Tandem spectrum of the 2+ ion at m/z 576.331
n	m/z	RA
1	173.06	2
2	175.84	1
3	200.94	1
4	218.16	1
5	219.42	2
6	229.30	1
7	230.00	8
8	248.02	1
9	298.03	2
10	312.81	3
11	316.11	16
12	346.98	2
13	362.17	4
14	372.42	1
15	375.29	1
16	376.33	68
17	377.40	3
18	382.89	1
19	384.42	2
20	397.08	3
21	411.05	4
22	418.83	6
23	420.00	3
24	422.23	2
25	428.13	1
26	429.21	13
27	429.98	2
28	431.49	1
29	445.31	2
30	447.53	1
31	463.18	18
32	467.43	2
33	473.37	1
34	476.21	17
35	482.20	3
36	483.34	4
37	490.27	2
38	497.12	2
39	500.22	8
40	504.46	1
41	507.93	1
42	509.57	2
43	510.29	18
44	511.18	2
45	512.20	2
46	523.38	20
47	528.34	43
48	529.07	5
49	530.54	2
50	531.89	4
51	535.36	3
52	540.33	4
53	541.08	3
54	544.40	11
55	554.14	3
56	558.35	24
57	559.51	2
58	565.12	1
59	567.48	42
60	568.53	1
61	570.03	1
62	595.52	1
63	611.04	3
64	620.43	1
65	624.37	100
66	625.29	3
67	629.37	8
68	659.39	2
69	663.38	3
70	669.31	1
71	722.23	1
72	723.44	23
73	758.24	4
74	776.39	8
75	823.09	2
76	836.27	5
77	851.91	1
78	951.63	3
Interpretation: SLDLVTM(+15.99)K(+229.16) (0.99)
Monoisotopic mass: 1150.6471 Da
Explained intensity: 68%
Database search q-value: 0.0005
Measured neutral mass: 1150.647 Da
Residues whose order the peaks leave open: S1-L2
Assignments: 624.37 (y3+), 376.33 (y1+), 528.34 (b5+), 567.48 (precursor-H2O++), 723.44 (y4+), 523.38 (y2+), 510.29 (b5-H2O+), 476.21 (y6++), 316.11 (b3+), 429.21 (b4+), 776.39 (b7+), 629.37 (b6+), 418.83 (y5++), 377.40 (y1+ M+1), 951.63 (y6+), 625.29 (y3+ M+1), 173.06 (a2+), 511.18 (b5-H2O+ M+1)

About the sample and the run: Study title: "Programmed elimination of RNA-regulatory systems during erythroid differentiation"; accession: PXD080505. Organisms in this study: Homo sapiens and Mus musculus. Conditions of this sample: material: sorted blood reticulocytes; method: TMT multiplexed, SPS-MS3 with FAIMS; fraction: BPRP fraction 03. The proteins were cleaved with trypsin. Precursor fragmentation: CID. Low-resolution MS/MS; allow 0.5 m/z on fragment masses.